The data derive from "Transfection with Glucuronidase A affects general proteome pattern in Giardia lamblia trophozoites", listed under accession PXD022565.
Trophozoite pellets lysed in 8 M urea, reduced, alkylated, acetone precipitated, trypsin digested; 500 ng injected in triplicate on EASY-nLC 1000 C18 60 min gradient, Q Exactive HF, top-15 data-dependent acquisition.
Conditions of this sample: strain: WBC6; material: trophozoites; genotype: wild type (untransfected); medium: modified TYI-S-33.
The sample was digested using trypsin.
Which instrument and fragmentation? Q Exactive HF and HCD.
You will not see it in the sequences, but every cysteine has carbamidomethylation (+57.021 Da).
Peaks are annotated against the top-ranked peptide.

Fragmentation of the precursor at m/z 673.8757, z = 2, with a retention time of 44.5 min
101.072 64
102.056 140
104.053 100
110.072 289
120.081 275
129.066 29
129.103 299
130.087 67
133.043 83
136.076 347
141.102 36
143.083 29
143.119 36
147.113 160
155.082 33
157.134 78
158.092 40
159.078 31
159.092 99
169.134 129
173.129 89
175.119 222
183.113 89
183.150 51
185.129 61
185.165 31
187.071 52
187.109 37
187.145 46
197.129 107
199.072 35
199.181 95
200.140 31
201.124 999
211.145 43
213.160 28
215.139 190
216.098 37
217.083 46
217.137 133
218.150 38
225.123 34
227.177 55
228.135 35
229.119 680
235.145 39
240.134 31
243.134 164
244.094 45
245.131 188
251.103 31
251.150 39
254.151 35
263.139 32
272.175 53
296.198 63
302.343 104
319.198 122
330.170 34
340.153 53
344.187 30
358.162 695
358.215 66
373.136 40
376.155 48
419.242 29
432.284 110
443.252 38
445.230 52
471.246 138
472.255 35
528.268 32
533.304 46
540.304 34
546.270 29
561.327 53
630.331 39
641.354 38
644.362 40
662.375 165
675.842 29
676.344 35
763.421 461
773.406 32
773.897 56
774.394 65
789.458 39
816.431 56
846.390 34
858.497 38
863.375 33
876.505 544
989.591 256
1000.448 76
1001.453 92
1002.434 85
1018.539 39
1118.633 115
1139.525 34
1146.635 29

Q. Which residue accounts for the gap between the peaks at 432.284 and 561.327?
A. The gap comes to 129.043. The residue that fits is glutamate (E), residue mass 129.043.

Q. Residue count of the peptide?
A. 12 residues in total.

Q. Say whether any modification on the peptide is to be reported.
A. No, none.

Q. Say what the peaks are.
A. 147.113 y1 +K; 218.150 y2 +A; 319.198 y3 +T; 432.284 y4 +L; 561.327 y5 +E; 662.375 y6 +T; 763.421 y7 +T; 876.505 y8 +I; 989.591 y9 +I; 1118.633 y10 +E; 229.119 b2 +DL; 358.162 b3 +E; 471.246 b4 +I; 129.103 y1-H2O; 130.087 y1-NH3; 200.140 y2-H2O; 644.362 y6-H2O; 858.497 y8-H2O; 340.153 b3-H2O; 201.124 a2; 330.170 a3; 443.252 a4; 187.145 int(IT-CO); 197.129 int(IT-H2O); 199.181 int(II-CO); 215.139 int(IT); 225.123 int(LE-H2O); 227.177 int(II); 243.134 int(LE); 445.230 int(ITTE); 102.056 Imm-E

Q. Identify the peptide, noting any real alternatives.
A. DLEIITTELTAK
Conf.: 99%

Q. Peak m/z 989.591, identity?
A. Ion y9 is the peak at m/z 989.591: the last 9 residues (IITTELTAK), charge 1+.